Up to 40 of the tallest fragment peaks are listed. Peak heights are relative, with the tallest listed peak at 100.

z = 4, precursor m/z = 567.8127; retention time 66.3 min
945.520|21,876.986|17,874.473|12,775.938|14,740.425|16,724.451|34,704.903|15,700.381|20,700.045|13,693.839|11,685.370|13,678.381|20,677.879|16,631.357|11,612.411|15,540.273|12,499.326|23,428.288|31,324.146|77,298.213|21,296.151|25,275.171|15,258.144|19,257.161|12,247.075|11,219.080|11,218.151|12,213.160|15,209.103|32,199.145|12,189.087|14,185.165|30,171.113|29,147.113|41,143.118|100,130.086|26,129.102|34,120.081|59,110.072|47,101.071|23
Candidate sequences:
1. AVAHHTTAAFIRVVGSEFVQK, 99%
Chemical formula: C103H162N30O28
Monoisotopic mass: 2267.2175 Da
Matched intensity: 59%
Cleavages seen: 9 of 20
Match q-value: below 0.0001
Protein: 26S proteasome regulatory subunit 6B (Psmc4, P54775)
Position in protein: 218-238
Taxon: Mus musculus
Precursor neutral mass: 2267.222 Da
Order not shown by the fragments: A1-V2, A3-H4, F10-E17, F18-V19
Ion assignments: 101.071 imm Q, 110.072 imm H, 120.081 imm F, 129.102 y1-H2O+, 130.086 y1-NH3+, 143.118 a2+, 147.113 y1+, 171.113 b2+, 199.145 internal VV, 209.103 internal AH, 257.161 y2-H2O+, 258.144 y2-NH3+, 275.171 y2+, 700.045 y19+++, 700.381 y19+++ iso1, 704.903 y12++, 740.425 y13++, 775.938 y14++, 874.473 b17++, 876.986 y16++, 945.520 y17++

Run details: Species sampled: Mus musculus. Sample conditions: strain: C57BL/10J; extract: SDS lysate, MED FASP LysC and trypsin digest. Proteins were proteolysed with trypsin. Setup: Q Exactive HF, HCD.